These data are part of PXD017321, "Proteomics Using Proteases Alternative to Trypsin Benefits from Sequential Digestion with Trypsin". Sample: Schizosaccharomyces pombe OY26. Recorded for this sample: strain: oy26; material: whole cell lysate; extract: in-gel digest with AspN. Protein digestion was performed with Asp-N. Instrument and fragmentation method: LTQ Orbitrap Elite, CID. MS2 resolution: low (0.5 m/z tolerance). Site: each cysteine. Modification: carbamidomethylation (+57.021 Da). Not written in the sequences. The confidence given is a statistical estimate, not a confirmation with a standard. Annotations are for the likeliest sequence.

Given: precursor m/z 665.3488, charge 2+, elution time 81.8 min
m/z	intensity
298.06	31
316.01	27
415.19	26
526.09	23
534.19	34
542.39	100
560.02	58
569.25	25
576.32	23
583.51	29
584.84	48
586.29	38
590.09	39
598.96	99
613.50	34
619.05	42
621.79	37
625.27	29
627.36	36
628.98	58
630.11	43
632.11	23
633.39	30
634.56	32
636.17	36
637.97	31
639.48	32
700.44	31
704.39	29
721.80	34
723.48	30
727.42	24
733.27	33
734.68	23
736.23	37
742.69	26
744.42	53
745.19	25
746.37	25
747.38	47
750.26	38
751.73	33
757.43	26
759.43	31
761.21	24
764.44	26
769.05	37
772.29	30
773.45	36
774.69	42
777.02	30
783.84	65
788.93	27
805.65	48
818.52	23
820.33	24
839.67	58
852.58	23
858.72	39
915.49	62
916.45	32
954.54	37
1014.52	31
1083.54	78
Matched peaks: 415.19 [b(4)] | 569.25 [y(5)-NH3] | 586.29 [y(5)] | 700.44 [y(6)] | 727.42 [b(7)-NH3] | 744.42 [b(7)] | 915.49 [y(8)] | 916.45 [y(8) isotope] | 954.54 [b(9)] | 1014.52 [y(9)] | 1083.54 [b(10)]
Best candidate: DSIVSKNPIELD [0.99]
Mods: none
Molecular formula: C57H96N14O22
Mass error: +0.5 ppm
Cleavages seen: 6 of 11
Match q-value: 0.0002
Source protein: Probable mannosyl-oligosaccharide glucosidase (SPAC6G10.09, O14255)
Stretches of unproven order: D1-I3, S5-K6, P8-I9, L11-D12